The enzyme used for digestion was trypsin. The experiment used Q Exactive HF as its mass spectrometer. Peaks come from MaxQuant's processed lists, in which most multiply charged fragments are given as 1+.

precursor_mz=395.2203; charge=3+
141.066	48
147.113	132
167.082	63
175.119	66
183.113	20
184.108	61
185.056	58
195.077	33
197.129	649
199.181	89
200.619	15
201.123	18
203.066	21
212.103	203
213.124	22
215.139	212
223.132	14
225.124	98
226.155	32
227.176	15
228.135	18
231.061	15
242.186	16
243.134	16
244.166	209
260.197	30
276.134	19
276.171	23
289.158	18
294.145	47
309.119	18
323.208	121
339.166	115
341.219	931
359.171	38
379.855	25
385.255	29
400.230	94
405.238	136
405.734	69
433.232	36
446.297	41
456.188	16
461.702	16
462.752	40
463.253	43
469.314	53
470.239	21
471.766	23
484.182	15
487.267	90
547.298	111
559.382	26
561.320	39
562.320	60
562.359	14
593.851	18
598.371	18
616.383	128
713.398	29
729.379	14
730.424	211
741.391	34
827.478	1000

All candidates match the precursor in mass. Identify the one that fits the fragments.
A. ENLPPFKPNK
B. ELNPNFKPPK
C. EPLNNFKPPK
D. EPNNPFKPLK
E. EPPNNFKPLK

Choice B (ELNPNFKPPK).

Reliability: confident
Fragment assignments: [(827.478, "y7+"), (341.219, "y3+"), (215.139, "a2+"), (730.424, "y6+"), (244.166, "y2+"), (212.103, "NP internal"), (147.113, "y1+"), (616.383, "y5+"), (323.208, "y3-H2O+"), (339.166, "b3-H2O+"), (225.124, "b2-H2O+"), (487.267, "PNFK internal"), (405.734, "y7-NH3++"), (184.108, "NP-CO internal"), (469.314, "y4+"), (463.253, "y8-NH3++ 13C"), (462.752, "y8-NH3++"), (359.171, "PNF internal"), (226.155, "y2-H2O+"), (713.398, "y6-NH3+"), (276.171, "FK internal"), (228.135, "LN internal"), (243.134, "b2+")]